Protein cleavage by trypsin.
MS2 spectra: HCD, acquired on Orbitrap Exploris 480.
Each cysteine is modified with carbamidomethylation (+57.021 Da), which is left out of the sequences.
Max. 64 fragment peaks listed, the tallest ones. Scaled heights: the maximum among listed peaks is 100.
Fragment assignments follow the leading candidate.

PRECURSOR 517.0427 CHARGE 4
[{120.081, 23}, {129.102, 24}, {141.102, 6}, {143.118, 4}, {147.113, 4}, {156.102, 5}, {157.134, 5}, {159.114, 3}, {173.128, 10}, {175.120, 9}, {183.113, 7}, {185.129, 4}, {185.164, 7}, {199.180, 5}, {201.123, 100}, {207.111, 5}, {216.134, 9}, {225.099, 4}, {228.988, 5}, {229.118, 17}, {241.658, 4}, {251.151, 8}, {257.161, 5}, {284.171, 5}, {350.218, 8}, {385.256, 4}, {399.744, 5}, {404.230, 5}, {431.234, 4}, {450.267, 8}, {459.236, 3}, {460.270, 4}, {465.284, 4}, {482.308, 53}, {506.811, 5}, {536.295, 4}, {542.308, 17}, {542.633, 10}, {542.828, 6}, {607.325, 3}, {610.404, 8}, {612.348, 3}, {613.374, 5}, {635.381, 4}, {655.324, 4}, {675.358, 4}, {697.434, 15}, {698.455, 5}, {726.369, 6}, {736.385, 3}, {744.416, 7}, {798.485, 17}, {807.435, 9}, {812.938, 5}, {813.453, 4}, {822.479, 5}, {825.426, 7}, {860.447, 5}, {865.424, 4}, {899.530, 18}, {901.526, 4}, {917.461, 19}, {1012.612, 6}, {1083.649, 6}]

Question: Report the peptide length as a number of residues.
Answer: Number of residues: 19.

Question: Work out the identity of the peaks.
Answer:
157.134: int(AL-28)
175.120: y1
185.129: int(AL)
201.123: a2
216.134: int(SK)
225.099: int(HS)
229.118: b2
241.658: y4^2
251.151: int(LH)
350.218: int(VLH)
385.256: y3
399.744: y7^2
450.267: y8^2
465.284: y4-17
482.308: y4
506.811: y9^2
610.404: y5
635.381: y12^2
697.434: y6
744.416: y14^2
798.485: y7
812.938: y15^2
865.424: b8-18
899.530: y8
1012.612: y9
1083.649: y10

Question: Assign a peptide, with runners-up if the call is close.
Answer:
1. DLVLHSMSVALTTSKPPLR	almost certain

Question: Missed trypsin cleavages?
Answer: Missed sites: 0.

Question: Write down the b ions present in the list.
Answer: b2.

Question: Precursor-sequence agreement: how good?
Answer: Theoretical m/z = 517.0423, thus error = +0.7 ppm.